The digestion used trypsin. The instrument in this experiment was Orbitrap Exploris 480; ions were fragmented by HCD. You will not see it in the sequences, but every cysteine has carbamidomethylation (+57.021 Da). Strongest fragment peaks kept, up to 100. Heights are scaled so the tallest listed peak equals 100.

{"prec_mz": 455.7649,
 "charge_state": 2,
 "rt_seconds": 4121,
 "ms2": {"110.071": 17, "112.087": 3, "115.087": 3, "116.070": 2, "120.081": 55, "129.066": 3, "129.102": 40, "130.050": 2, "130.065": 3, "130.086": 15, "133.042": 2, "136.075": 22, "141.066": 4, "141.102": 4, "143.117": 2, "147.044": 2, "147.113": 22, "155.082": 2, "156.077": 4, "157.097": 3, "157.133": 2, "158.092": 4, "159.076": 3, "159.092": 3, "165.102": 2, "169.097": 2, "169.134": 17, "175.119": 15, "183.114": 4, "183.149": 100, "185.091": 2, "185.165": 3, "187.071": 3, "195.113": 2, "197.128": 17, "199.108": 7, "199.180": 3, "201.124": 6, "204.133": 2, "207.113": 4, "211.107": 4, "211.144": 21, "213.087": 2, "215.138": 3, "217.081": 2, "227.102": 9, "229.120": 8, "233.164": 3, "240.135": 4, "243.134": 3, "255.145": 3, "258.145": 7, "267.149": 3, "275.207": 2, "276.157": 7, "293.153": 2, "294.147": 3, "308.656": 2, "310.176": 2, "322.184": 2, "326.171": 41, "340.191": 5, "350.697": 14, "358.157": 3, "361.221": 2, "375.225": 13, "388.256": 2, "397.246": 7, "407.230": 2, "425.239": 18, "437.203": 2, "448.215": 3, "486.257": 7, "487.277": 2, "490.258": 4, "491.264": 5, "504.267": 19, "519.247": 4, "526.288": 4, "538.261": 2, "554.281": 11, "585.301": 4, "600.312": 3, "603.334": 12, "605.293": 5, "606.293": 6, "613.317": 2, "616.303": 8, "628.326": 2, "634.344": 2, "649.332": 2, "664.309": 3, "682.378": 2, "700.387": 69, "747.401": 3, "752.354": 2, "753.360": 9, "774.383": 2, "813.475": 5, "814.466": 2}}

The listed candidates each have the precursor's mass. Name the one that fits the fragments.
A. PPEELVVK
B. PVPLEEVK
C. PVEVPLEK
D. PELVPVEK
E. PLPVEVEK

Choice E, PLPVEVEK. b and y ions with a match: 3 for A, 5 for B, 6 for C, 6 for D and 9 for E.

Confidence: very high, 99%
Interpreted peaks:
129.102,y1-H2O
130.086,y1-NH3
147.113,y1
183.149,a2
211.144,b2
258.145,y2-H2O
276.157,y2
326.171,int(PVE)
350.697,y6(2+)
375.225,y3
425.239,int(PVEV)
486.257,y4-H2O
504.267,y4
554.281,int(PVEVE)
603.334,y5
682.378,y6-H2O
700.387,y6
813.475,y7